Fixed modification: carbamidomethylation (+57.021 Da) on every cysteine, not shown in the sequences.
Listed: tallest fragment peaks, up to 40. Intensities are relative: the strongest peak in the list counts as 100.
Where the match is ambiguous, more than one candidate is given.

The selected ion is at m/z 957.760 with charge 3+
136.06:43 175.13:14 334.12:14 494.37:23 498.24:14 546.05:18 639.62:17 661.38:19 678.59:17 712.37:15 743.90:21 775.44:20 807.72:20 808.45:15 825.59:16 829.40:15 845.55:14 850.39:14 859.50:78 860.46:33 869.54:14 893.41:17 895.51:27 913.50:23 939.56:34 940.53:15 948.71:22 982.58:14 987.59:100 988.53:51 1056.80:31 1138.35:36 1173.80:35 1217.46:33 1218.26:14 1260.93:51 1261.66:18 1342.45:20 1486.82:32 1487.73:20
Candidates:
1. TSYSSAYSSSHVKPESADPDNSSSPGAR (90%)
Modified residues: none | Matched intensity: 58% | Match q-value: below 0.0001 | Protein's organism: Toxoplasma gondii | Observed mass: 2870.258 Da
Peaks accounted for:
136.06 43 imm Y
175.13 14 y1
334.12 14 unassigned
494.37 23 y10++
498.24 14 unassigned
546.05 18 unassigned
639.62 17 unassigned
661.38 19 y7
678.59 17 unassigned
712.37 15 unassigned
743.90 21 y15++
775.44 20 y8
807.72 20 unassigned
808.45 15 unassigned
825.59 16 unassigned
829.40 15 b8-H2O
845.55 14 unassigned
850.39 14 unassigned
859.50 78 unassigned
860.46 33 unassigned
869.54 14 unassigned
893.41 17 unassigned
895.51 27 y26+++
913.50 23 unassigned
939.56 34 unassigned
940.53 15 unassigned
948.71 22 unassigned
982.58 14 b19-H2O++
987.59 100 y10
988.53 51 y10 13C
1056.80 31 y21++
1138.35 36 y22++
1173.80 35 y23++ or y12
1217.46 33 y24++
1218.26 14 unassigned
1260.93 51 y25++
1261.66 18 unassigned
1342.45 20 y26++
1486.82 32 y15
1487.73 20 y15 13C

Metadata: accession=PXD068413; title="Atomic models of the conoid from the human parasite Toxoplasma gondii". The analysed material came from Toxoplasma gondii. Cryo-EM structures of the Toxoplasma gondii conoid complexes were determined and conoid proteins identified. Proteomics of isolated conoid preparations (gel-separated, pooled sections) supported protein identification; a single run is deposited. Peptides were generated by digestion with trypsin. The experiment used Orbitrap Eclipse as its mass spectrometer. MS2 resolution: low (0.5 m/z tolerance).